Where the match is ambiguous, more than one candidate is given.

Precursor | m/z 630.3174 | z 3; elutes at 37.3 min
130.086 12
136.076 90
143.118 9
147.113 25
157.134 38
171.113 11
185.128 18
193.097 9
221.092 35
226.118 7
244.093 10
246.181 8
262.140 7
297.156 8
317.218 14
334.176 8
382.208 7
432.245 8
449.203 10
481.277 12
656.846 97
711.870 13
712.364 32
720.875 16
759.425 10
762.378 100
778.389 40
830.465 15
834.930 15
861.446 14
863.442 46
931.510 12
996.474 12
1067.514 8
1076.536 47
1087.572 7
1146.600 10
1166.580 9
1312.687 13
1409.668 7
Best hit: YGLDQPQAADRLEDAVK
Reliability: 99%
Mods: none
Monoisotopic mass: 1887.9327 Da
Error: -1.2 ppm
Explained intensity: 62%
From protein: 3-isopropylmalate dehydrogenase (leuB, P73960)
Protein positions: 310-326
Protein's organism: Synechocystis sp.
Order taken from the database: P6-Q7, A8-E13
Ions assigned:
130.086 12 y1-NH3
136.076 90 imm Y
143.118 9 internal-GL-CO
147.113 25 y1
157.134 38 unknown
171.113 11 internal-GL
185.128 18 unknown
193.097 9 a2
221.092 35 b2
226.118 7 internal-QP
244.093 10 internal-DQ
246.181 8 y2
262.140 7 unknown
297.156 8 internal-PQA
317.218 14 y3
334.176 8 b3
382.208 7 unknown
432.245 8 y4
449.203 10 b4
481.277 12 unknown
656.846 97 y12++
711.870 13 y13-H2O++
712.364 32 y13-NH3++
720.875 16 y13++
759.425 10 unknown
762.378 100 unknown
778.389 40 y14++
830.465 15 unknown
834.930 15 y15++
861.446 14 unknown
863.442 46 y16++
931.510 12 unknown
996.474 12 unknown
1067.514 8 unknown
1076.536 47 unknown
1087.572 7 y10
1146.600 10 unknown
1166.580 9 unknown
1312.687 13 y12
1409.668 7 unknown

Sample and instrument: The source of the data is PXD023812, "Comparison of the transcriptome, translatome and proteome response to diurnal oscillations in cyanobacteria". The sample originates from Synechocystis sp. PCC 6803 substr. GT-I. Sample details: strain: PCC 6803 substrain GT-I; material: cells; medium: BG-11; setting: turbidostat photobioreactor, artificial day-night light regime, 7% CO2. Proteolysis: trypsin. Peptides were fragmented with HCD and the spectra were recorded on Q Exactive HF.